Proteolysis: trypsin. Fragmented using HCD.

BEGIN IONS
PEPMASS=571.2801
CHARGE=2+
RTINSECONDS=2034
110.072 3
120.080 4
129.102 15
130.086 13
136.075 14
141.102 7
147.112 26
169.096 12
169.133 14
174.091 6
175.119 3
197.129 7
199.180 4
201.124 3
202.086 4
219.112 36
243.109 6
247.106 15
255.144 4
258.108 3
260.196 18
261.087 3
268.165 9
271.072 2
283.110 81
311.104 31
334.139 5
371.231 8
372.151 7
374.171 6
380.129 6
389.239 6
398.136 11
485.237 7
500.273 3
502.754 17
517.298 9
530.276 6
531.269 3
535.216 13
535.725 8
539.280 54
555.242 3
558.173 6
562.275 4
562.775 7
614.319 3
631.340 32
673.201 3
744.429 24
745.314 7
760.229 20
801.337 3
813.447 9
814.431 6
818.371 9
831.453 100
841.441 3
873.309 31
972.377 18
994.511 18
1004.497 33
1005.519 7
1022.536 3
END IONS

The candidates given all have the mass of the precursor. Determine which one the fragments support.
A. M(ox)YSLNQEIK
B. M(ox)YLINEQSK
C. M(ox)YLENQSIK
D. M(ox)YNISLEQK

Option A. For the b and y ions, the match counts are 10 for A, 4 for B, 5 for C and 5 for D.

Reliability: confident
Fragment ions: 129.102 is y1-H2O, 130.086 is y1-NH3, 136.075 is Imm-Y, 147.112 is y1, 201.124 is int SL, 243.109 is int NQ, 247.106 is b2-CH4SO, 258.108 is int QE, 260.196 is y2, 283.110 is a2, 311.104 is b2, 334.139 is b3-CH4SO, 371.231 is y3-H2O, 372.151 is int NQE, 380.129 is b3-H2O, 389.239 is y3, 398.136 is b3, 500.273 is y4-NH3, 517.298 is y4, 539.280 is parent-CH4SO²⁺, 562.275 is parent-H2O²⁺, 614.319 is y5-NH3, 631.340 is y5, 744.429 is y6, 813.447 is y7-H2O, 814.431 is y7-NH3, 831.453 is y7, 994.511 is y8